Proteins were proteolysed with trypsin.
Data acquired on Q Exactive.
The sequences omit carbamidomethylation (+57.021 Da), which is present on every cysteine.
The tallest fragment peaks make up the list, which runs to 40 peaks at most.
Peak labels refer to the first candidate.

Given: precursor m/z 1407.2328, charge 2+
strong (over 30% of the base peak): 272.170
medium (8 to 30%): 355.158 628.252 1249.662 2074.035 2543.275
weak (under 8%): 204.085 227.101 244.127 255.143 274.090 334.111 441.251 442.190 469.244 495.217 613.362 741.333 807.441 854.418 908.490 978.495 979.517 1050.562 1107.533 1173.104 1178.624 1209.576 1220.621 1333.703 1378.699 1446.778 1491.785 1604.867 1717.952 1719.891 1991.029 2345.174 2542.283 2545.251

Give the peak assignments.
272.170 (y2 +PR), 613.362 (y5 +IID), 807.441 (y7 +GH), 908.490 (y8 +T), 979.517 (y9 +A), 1050.562 (y10 +A), 1178.624 (y11 +Q), 1249.662 (y12 +A), 1378.699 (y13 +E), 1491.785 (y14 +L), 1604.867 (y15 +L), 1717.952 (y16 +L), 1991.029 (y19 +SAD), 2345.174 (y22 +PEQ), 1173.104 (y22++), 469.244 (b4), 1209.576 (b11), 2542.283 (b24), 255.143 (y2-NH3), 441.251 (a4), 227.101 (internal PE), 244.127 (internal AAT), 355.158 (internal PEQ), 442.190 (internal PEQS), 628.252 (internal PEQSAD), 2543.275 (b24 iso1)

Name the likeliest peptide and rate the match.
[Gln->pyro-Glu]-QMLLPEQSADLLLEAQAATGHIIDPR (confident, 99%)

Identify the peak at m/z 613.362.
m/z 613.362 is due to y5, that is, the last 5 residues (IIDPR), charge 1+.

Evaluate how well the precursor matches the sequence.
Calculated m/z 1407.2287 implies an error of +2.9 ppm.

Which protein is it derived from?
Desmoplakin b (LOC115591463, A0A671W225), residues 3471 to 3496.

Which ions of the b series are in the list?
b4, b11 and b24.